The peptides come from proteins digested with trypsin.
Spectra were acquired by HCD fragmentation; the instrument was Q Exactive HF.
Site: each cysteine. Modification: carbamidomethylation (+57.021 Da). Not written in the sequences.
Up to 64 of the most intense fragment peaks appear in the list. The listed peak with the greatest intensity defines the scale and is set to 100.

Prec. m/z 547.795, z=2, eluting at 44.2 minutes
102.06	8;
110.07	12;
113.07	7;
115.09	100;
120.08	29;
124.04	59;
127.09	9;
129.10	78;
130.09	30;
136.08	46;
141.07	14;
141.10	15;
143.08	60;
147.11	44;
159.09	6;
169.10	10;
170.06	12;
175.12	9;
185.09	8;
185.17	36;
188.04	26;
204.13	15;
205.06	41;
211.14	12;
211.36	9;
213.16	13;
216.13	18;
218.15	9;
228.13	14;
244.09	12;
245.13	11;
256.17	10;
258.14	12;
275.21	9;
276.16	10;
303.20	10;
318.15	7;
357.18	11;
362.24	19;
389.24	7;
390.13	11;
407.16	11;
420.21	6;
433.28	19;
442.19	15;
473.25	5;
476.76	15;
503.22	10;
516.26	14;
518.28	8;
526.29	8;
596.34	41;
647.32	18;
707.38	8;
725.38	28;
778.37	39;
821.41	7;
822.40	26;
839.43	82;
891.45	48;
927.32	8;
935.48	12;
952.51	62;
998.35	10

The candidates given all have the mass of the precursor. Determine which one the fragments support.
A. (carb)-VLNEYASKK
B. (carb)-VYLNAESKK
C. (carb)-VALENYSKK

(A)

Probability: 0.90
Ion assignments:
| m/z | ion |
|---|---|
| 102.06 | imm. E |
| 115.09 | a(1) |
| 129.10 | y(1)-H2O |
| 130.09 | y(1)-NH3 |
| 136.08 | imm. Y |
| 143.08 | b(1) |
| 147.11 | y(1) |
| 216.13 | int. SK |
| 228.13 | int. LN |
| 244.09 | int. NE |
| 256.17 | b(2) |
| 275.21 | y(2) |
| 357.18 | int. LNE |
| 362.24 | y(3) |
| 407.16 | int. NEY |
| 420.21 | y(7)(2+) |
| 433.28 | y(4) |
| 476.76 | y(8)(2+) |
| 596.34 | y(5) |
| 707.38 | y(6)-H2O |
| 725.38 | y(6) |
| 821.41 | y(7)-H2O |
| 822.40 | y(7)-NH3 |
| 839.43 | y(7) |
| 935.48 | y(8)-NH3 |
| 952.51 | y(8) |